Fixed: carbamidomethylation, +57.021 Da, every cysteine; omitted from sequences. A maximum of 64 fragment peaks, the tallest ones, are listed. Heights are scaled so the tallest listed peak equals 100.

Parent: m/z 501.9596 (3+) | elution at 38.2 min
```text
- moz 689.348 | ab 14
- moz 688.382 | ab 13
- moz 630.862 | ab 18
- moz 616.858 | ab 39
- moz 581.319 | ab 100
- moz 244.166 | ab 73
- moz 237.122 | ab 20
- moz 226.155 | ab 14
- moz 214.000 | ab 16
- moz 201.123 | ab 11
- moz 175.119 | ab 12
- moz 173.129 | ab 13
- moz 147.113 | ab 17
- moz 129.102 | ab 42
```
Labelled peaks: 129.102 is y1-18, 147.113 is y1, 226.155 is y2-18, 244.166 is y2, 581.319 is b10(2+), 616.858 is y11-18(2+), 630.862 is b11(2+)
Top candidate: RPVSERPPIEVPK
Conf.: highly likely
Formula: C67H114N20O19 | Calculated mass: 1502.8569 Da | Mass error: +0.0 ppm | Bonds covered: 3 of 12 | Observed mass: 1502.857 Da | Order not fixed by the main ion series: R1-E10

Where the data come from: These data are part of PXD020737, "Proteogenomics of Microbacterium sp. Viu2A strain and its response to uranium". Species sampled: Microbacterium sp. Sample conditions: strain: Viu2A. Cleavage enzyme: trypsin. The instrument in this experiment was Q Exactive HF.